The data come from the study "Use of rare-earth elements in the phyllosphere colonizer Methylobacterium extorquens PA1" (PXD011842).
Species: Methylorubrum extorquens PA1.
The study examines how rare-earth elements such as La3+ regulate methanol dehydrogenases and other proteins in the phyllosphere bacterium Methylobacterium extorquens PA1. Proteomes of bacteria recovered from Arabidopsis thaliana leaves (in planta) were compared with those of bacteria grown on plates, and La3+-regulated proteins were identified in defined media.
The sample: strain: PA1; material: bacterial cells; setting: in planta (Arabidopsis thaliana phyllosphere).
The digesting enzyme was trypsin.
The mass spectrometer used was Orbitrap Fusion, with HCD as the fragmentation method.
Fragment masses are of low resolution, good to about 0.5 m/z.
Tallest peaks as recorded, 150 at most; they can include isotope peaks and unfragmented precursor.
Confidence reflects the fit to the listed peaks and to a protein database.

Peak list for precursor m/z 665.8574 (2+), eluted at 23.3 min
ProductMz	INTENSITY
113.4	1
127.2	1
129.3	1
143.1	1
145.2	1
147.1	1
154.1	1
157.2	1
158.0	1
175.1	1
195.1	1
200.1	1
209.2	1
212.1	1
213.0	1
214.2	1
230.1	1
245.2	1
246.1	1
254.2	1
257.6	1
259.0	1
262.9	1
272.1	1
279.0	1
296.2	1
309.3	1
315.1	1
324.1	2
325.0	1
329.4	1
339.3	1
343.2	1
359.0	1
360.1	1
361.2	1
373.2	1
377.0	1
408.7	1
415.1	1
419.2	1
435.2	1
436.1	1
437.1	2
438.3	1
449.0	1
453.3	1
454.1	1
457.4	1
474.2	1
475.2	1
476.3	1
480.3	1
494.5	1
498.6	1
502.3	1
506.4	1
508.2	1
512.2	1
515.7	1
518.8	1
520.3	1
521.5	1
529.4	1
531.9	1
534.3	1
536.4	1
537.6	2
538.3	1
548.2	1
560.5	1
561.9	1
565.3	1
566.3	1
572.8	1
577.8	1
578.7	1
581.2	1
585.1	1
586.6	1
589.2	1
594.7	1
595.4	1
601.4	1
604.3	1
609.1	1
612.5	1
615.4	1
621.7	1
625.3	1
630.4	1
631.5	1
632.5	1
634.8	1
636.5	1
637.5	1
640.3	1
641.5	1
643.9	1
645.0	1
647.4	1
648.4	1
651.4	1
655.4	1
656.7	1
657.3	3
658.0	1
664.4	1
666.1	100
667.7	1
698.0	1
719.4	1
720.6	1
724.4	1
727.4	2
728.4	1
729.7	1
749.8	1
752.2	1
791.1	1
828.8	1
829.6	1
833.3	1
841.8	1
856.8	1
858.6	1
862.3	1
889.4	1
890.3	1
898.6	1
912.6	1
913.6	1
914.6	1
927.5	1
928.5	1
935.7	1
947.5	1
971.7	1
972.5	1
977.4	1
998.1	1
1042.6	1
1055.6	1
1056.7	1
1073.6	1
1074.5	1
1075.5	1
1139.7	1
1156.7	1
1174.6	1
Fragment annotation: 175.1 -> y1; 475.2 -> y4; 604.3 -> y5; 719.4 -> y6; 272.1 -> b3; 343.2 -> b4; 727.4 -> b7; 927.5 -> b9; 1055.6 -> b10; 1156.7 -> b11; 157.2 -> y1-H2O; 254.2 -> b3-H2O; 315.1 -> a4; 657.3 -> prec-H2O^2; 476.3 -> y4+i; 728.4 -> b7+i; 1056.7 -> b10+i
First choice: ASLAIRDEAQTR, probability 0.99
PTMs: none | Formula: C54H95N19O20 | Monoisotopic mass: 1329.7001 Da | Source protein: Alpha-2-macroglobulin family protein (KEC54_08140, A0AAX3WL24) | Taxon: Methylorubrum extorquens | Measured neutral mass: 1329.700 Da | Order taken from the database: A1-L3, I5-R6